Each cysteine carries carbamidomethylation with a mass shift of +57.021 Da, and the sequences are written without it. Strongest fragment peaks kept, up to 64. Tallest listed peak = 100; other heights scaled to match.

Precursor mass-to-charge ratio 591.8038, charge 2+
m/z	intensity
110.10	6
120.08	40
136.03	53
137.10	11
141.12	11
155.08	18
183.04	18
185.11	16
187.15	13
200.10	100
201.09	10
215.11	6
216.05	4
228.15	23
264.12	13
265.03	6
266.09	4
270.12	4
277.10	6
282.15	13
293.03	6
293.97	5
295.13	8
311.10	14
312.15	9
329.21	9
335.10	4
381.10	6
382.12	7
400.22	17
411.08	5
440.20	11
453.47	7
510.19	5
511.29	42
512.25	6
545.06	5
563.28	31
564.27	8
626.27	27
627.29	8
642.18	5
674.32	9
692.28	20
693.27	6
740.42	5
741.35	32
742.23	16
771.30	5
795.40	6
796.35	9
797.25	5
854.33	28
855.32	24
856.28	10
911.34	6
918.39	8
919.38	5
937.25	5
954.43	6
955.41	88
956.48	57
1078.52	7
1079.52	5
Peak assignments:
ion	m/z
y1	185.11
y2	282.15
y4	440.20
y5	511.29
y6	626.27
y7	741.35
y8	854.33
y9	955.41
b2	228.15
b3	329.21
y2-18	264.12
y3-18	335.10
b3-18	311.10
a2	200.10
y5 iso1	512.25
y6 iso1	627.29
y7 iso1	742.23
y9 iso1	956.48
Top hit: NITLDDASAPR[+10.0083]
Match confidence: high, 99%
PTMs: a heavy SILAC label on R11 | Intensity explained: 52% | Organism: Homo sapiens | Neutral mass: 1181.593 Da | Order not shown by the fragments: N1-I2, S8-A9

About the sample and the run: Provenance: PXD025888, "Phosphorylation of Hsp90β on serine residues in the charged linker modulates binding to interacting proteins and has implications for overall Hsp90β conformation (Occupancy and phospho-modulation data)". Sampled organism(s): Homo sapiens. Instrument of acquisition: Orbitrap Fusion. Fragment tolerance: 0.5 m/z.